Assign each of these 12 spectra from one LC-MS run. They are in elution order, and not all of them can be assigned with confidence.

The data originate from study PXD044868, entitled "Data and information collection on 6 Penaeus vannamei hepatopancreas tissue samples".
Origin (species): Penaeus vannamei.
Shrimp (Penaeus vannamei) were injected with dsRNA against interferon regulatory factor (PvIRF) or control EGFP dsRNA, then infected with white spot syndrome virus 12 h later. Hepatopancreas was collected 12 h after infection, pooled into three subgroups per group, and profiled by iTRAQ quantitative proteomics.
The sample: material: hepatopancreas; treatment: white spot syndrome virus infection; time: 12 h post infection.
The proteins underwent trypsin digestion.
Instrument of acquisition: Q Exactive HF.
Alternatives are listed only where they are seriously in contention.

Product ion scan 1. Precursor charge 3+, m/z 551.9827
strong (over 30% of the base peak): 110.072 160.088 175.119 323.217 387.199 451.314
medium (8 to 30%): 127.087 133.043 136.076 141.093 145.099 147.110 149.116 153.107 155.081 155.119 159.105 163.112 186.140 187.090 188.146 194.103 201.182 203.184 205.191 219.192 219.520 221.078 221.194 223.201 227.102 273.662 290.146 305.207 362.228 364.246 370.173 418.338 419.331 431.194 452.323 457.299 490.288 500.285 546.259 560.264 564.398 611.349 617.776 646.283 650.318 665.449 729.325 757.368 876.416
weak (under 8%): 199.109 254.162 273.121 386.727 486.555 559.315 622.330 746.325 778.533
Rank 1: (itraq8)-GQC(cam)PEITLK(itraq8) (99%)
Precursor error: -7.1 ppm; Bond coverage: 7 of 8; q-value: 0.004; Measured neutral mass: 1652.926 Da; Cleavage: one end was not made by the enzyme
Fragment annotation: 133.043 immonium C(cam) | 362.228 b1 | 451.314 y1 | 490.288 b2 | 564.398 y2 | 622.330 a3 | 650.318 b3 | 665.449 y3 | 778.533 y4 | 876.416 b5

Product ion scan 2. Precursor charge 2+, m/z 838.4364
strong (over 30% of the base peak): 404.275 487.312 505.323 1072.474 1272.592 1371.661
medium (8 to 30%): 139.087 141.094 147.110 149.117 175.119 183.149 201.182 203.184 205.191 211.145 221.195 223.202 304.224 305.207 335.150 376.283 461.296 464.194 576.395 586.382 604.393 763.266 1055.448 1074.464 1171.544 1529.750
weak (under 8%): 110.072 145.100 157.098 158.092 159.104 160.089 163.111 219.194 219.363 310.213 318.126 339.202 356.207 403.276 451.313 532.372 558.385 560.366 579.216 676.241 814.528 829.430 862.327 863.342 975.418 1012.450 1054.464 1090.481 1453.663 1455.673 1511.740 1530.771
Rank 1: (itraq8)-VTVPIVSD(-h2o)DEC(cam)R (55%) / (itraq8)-VTVPIVS(-h2o)DDEC(cam)R (30%)
Measured neutral mass: 1674.858 Da
Fragment annotation (top candidate): 158.092 y1-NH3 | 175.119 y1 | 183.149 internal PI-CO | 211.145 internal PI | 310.213 internal VPI | 318.126 y2-NH3 | 335.150 y2 | 376.283 a1 | 404.275 b1 | 464.194 y3 | 487.312 b2-H2O | 505.323 b2 | 576.395 a3 | 579.216 y4 | 586.382 b3-H2O | 604.393 b3 | 676.241 y5 | 763.266 y6 | 814.528 b5 | 829.430 precursor-H2O^2 | 862.327 y7 | 975.418 y8 | 1054.464 y9-H2O | 1055.448 y9-NH3 | 1072.474 y9 | 1171.544 y10 | 1272.592 y11

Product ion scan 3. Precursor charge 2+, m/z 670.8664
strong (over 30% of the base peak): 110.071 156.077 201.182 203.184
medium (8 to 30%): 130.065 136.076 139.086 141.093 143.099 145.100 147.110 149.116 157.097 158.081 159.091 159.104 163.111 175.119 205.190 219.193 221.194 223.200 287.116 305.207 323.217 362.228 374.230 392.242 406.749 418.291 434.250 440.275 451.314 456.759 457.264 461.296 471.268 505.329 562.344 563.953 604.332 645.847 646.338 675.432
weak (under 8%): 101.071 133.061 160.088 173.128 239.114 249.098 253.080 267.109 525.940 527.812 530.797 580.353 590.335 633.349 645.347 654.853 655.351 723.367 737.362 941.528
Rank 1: (itraq8)-GTVIHELMH (99%)
Precursor error: -3.2 ppm; Bond coverage: 7 of 8; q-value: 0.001; Measured neutral mass: 1339.718 Da; Cleavage: one end was not made by the enzyme
Fragment annotation: 110.071 immonium H | 156.077 y1 | 287.116 y2 | 362.228 b1 | 406.749 b5^2 | 471.268 b6^2 | 527.812 b7^2 | 562.344 b3 | 675.432 b4 | 941.528 b6

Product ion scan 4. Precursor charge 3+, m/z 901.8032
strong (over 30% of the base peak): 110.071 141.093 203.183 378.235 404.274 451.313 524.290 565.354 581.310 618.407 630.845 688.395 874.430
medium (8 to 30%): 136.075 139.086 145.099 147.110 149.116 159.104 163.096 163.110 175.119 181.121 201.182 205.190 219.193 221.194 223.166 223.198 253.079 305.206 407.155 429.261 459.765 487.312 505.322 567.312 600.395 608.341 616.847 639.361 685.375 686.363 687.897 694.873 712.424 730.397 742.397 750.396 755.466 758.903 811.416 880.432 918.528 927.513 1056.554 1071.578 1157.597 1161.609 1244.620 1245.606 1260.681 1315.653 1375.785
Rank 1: (itraq8)-VTIHYENVQAGMESQFNK(itraq8) (99%)
Precursor error: -2.6 ppm; Bond coverage: 16 of 17; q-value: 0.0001; Measured neutral mass: 2702.388 Da; Cleavage: one end was not made by the enzyme
Fragment annotation: 110.071 immonium H | 136.075 immonium Y | 378.235 b4^2 | 404.274 b1 | 407.155 internal YEN | 451.313 y1 | 459.765 b5^2 | 487.312 b2-H2O | 505.322 b2 | 524.290 b6^2 | 565.354 y2 | 581.310 b7^2 | 600.395 b3-H2O | 618.407 b3 | 630.845 b8^2 | 686.363 b9-NH3^2 | 694.873 b9^2 | 712.424 y3 | 730.397 b10^2 | 750.396 b11-NH3^2 | 755.466 b4 | 758.903 b11^2 | 880.432 b13-NH3^2 | 918.528 b5 | 927.513 y5 | 1056.554 y6 | 1161.609 b7 | 1244.620 y8 | 1260.681 b8 | 1315.653 y9

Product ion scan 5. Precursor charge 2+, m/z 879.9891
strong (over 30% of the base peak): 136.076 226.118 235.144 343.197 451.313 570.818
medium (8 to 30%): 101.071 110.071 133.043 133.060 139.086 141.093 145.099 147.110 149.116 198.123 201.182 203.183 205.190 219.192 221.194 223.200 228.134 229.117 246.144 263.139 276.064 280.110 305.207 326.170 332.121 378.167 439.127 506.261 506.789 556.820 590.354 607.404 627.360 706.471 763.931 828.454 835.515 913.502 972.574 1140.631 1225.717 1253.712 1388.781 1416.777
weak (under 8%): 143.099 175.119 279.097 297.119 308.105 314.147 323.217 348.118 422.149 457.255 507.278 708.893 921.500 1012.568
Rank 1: (itraq8)-REPPEVQIYPQV (99%)
Precursor error: +1.0 ppm; Bond coverage: 7 of 11; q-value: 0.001; Measured neutral mass: 1757.964 Da; Cleavage: one end was not made by the enzyme
Fragment annotation: 101.071 immonium Q | 136.076 immonium Y | 228.134 y2-H2O | 229.117 y2-NH3 | 246.144 y2 | 326.170 y3-NH3 | 343.197 y3 | 506.261 y4 | 506.789 b6^2 | 570.818 b7^2 | 590.354 b2 | 627.360 b8^2 | 708.893 b9^2 | 913.502 b5 | 1012.568 b6 | 1140.631 b7 | 1225.717 a8 | 1253.712 b8 | 1388.781 a9 | 1416.777 b9

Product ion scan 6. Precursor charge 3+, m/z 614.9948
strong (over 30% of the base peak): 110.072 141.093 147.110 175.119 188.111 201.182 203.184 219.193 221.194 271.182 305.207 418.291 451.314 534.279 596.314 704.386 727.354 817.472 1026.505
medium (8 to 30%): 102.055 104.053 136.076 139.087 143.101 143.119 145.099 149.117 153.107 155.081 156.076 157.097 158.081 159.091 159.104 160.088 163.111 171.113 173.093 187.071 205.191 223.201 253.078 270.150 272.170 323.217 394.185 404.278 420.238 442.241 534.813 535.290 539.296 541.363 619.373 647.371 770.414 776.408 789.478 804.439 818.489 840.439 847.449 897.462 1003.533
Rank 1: (itraq8)-DGGIGIQ(deam)GIMGPP(ox)GPR (95%)
Precursor error: +0.7 ppm; Bond coverage: 13 of 15; Measured neutral mass: 1841.963 Da
Fragment annotation: 104.053 immonium M | 175.119 y1 | 270.150 y5^2 | 272.170 y2 | 420.238 b1 | 442.241 y4 | 534.279 b3 | 539.296 y5 | 596.314 y6 | 619.373 a4 | 647.371 b4 | 704.386 b5 | 727.354 y7 | 789.478 a6 | 817.472 b6 | 840.439 y8 | 897.462 y9 | 1003.533 b8 | 1026.505 y10

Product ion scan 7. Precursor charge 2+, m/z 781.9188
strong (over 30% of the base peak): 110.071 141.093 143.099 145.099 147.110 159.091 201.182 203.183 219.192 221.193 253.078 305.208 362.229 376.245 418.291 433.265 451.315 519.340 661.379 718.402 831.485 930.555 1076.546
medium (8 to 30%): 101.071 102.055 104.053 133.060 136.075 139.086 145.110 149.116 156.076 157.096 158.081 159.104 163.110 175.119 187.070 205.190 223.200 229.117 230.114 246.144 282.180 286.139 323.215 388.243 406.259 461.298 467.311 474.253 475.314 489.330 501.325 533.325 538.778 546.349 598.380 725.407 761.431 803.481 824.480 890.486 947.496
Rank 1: (itraq8)-ALSNAEGEVAALN (90%)
Precursor error: -1.5 ppm; Bond coverage: 8 of 12; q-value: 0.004; Measured neutral mass: 1561.823 Da; Cleavage: one end was not made by the enzyme
Fragment annotation: 102.055 immonium E | 133.060 y1 | 229.117 y2-NH3 | 246.144 y2 | 376.245 b1 | 489.330 b2 | 761.431 b5 | 890.486 b6 | 947.496 b7 | 1076.546 b8

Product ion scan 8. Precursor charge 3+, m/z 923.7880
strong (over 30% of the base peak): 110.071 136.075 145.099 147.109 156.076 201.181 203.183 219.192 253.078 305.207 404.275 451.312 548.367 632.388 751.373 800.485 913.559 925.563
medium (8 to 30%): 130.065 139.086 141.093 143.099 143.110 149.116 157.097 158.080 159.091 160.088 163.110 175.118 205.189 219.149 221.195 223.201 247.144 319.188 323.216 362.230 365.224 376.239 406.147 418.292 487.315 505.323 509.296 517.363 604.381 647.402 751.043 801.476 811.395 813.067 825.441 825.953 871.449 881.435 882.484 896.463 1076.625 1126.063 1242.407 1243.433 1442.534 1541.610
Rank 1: (itraq8)-VIDPALYVAEHHLEEDDEGNIS (90%)
Precursor error: -0.9 ppm; Bond coverage: 8 of 21; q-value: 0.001; Measured neutral mass: 2768.342 Da; Cleavage: one end was not made by the enzyme
Fragment annotation: 110.071 immonium H | 136.075 immonium Y | 404.275 b1 | 517.363 b2 | 632.388 b3 | 800.485 b5 | 825.441 b12^2 | 913.559 b6 | 1076.625 b7 | 1126.063 b17^2

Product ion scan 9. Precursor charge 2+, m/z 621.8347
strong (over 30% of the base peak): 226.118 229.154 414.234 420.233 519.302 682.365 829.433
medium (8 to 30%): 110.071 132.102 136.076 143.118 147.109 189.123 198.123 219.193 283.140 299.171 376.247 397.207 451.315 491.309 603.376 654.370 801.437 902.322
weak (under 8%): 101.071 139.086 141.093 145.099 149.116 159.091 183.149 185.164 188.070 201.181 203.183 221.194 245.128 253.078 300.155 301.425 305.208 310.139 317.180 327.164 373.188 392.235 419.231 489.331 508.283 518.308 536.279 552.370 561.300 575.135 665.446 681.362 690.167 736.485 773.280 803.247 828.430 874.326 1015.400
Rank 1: (itraq8)-DVYFPQGL (99%)
Precursor error: -4.1 ppm; Bond coverage: 7 of 7; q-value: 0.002; Measured neutral mass: 1241.655 Da; Cleavage: one end was not made by the enzyme
Fragment annotation: 101.071 immonium Q | 132.102 y1 | 136.076 immonium Y | 189.123 y2 | 198.123 internal PQ-CO | 226.118 internal PQ | 245.128 internal FP | 283.140 internal PQG | 299.171 y3-H2O | 300.155 y3-NH3 | 317.180 y3 | 373.188 internal FPQ | 392.235 a1 | 397.207 y4-NH3 | 414.234 y4 | 420.233 b1 | 491.309 a2 | 519.302 b2 | 561.300 y5 | 654.370 a3 | 682.365 b3 | 801.437 a4 | 829.433 b4

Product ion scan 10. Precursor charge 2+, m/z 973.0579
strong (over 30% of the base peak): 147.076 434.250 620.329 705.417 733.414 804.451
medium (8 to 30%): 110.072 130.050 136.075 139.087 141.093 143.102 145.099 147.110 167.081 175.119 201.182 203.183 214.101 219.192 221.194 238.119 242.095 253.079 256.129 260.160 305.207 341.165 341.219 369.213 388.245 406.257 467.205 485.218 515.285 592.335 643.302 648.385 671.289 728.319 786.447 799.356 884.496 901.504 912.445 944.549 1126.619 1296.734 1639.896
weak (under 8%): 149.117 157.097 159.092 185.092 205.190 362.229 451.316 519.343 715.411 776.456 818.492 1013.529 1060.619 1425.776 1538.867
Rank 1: (itraq8)-TIEGILEPVAQQVSR isolated at M+1 (90%)
Bond coverage: 8 of 14; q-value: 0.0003; Measured neutral mass: 1944.101 Da (M+1 peak)
Fragment annotation: 175.119 y1 | 406.257 b1 | 519.343 b2 | 648.385 b3 | 705.417 b4 | 818.492 b5 | 884.496 y8 | 1013.529 y9 | 1060.619 b7 | 1126.619 y10 | 1296.734 y12 | 1425.776 y13 | 1538.867 y14

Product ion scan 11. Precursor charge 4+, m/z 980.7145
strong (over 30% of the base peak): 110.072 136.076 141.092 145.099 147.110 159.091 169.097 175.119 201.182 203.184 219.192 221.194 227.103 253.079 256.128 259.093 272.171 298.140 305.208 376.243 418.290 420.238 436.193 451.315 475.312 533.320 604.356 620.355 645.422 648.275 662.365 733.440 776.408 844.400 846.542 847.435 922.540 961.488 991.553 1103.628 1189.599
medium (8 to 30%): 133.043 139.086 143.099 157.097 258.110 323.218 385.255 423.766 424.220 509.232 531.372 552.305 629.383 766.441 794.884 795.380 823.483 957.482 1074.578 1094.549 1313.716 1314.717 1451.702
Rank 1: (itraq8)-DLENANIDPASPEATGFNFC(cam)GC(cam)GWPQHMLLPR isolated at M+1 (85%)
Bond coverage: 15 of 31; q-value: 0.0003; Measured neutral mass: 3918.829 Da (M+1 peak)
Fragment annotation: 110.072 immonium H | 133.043 immonium C(cam) | 159.091 immonium W | 175.119 y1 | 256.128 internal PAS | 272.171 y2 | 298.140 internal PEA | 385.255 y3 | 420.238 b1 | 533.320 b2 | 629.383 y5 | 662.365 b3 | 766.441 y6 | 776.408 b4 | 847.435 b5 | 961.488 b6 | 991.553 y8 | 1074.578 b7 | 1189.599 b8 | 1451.702 y12

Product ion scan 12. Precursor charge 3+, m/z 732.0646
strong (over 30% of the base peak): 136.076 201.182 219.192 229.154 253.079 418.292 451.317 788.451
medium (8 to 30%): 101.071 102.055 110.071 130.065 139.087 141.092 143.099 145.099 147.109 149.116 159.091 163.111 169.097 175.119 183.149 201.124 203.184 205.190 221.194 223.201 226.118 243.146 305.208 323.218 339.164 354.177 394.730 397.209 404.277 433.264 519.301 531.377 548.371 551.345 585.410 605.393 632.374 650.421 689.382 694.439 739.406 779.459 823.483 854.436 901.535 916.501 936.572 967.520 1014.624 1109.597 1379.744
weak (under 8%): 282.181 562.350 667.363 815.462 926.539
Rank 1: (itraq8)-VFVEFNSVLDC(cam)QK(itraq8) isolated at M+1 (90%)
Bond coverage: 9 of 12; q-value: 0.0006; Measured neutral mass: 2193.172 Da (M+1 peak)
Fragment annotation: 101.071 immonium Q | 102.055 immonium E | 404.277 b1 | 451.317 y1 | 551.345 b2 | 562.350 y2-NH3 | 650.421 b3 | 739.406 y3 | 779.459 b4 | 854.436 y4 | 926.539 b5 | 967.520 y5 | 1109.597 b7-H2O